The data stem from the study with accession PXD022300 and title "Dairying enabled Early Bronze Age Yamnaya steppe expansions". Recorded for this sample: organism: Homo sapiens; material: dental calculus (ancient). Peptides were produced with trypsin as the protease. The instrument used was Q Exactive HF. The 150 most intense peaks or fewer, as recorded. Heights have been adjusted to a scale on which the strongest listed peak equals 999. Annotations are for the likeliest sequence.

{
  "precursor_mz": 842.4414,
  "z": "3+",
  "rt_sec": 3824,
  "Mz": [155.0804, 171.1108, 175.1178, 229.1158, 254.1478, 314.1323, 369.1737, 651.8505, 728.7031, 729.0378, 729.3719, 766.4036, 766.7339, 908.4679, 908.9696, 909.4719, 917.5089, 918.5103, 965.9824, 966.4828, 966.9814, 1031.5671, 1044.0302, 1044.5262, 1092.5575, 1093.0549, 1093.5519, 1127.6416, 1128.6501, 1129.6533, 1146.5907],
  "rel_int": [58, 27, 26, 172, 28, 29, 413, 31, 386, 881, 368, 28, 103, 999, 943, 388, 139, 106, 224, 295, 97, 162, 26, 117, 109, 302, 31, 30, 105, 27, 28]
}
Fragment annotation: y1+ at 175.1178 | b2+ at 229.1158 | internal-PGV at 254.1478 | internal-PGVD at 369.1737 | y11++ at 651.8505 | y20+++ at 728.7031 | y20+++ iso1 at 729.0378 | y20+++ iso2 at 729.3719 | y21+++ at 766.4036 | y16++ at 908.4679 | y16++ iso1 at 908.9696 | y16++ iso2 at 909.4719 | y17++ at 965.9824 | y17++ iso1 at 966.4828 | y17++ iso2 at 966.9814 | y19++ at 1044.0302 | y20++ at 1092.5575
Sequence: IDLPGVDPSTIDVDVEDRTLTVR (highly likely)
Calculated mass: 2524.3021 Da | Share of listed intensity explained: 81% | Cleavages seen: 7 of 22 | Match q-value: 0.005 | Precursor neutral mass: 2524.302 Da | Order taken from the database: I1-D2, G5-V6, P8-D12, V13-V22